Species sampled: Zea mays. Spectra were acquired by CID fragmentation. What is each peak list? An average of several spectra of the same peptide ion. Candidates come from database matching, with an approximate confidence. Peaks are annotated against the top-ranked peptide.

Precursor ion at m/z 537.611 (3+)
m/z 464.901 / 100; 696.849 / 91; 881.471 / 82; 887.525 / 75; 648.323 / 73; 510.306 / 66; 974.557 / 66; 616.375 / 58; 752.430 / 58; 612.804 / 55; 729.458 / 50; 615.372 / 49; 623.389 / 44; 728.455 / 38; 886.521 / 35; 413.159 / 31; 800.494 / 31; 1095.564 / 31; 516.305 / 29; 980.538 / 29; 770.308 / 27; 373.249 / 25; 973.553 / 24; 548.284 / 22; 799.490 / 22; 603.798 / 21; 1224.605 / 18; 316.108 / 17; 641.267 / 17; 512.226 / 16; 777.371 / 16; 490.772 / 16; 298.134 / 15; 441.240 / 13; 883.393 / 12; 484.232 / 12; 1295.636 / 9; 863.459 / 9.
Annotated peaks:
| m/z | ion |
|---|---|
| 298.134 | internal PAE |
| 316.108 | internal AED |
| 373.249 | y3+ |
| 413.159 | internal PAED |
| 441.240 | y7++ |
| 464.901 | y12+++ |
| 490.772 | y8++ |
| 510.306 | y4+ |
| 512.226 | internal PAEDV |
| 548.284 | y9++ |
| 603.798 | y10-H2O++ |
| 612.804 | y10++ |
| 623.389 | y5+ |
| 641.267 | internal PAEDVE |
| 648.323 | y11++ |
| 696.849 | y12++ |
| 752.430 | y6+ |
| 863.459 | y7-H2O+ |
| 881.471 | y7+ |
| 980.538 | y8+ |
| 1095.564 | y9+ |
| 1224.605 | y10+ |
| 1295.636 | y11+ |
Interpretation: FAPAEDVEELHVVR 99%
Chemical formula: C72H111N19O23; Residues the ladder does not order: F1-A2, V12-R14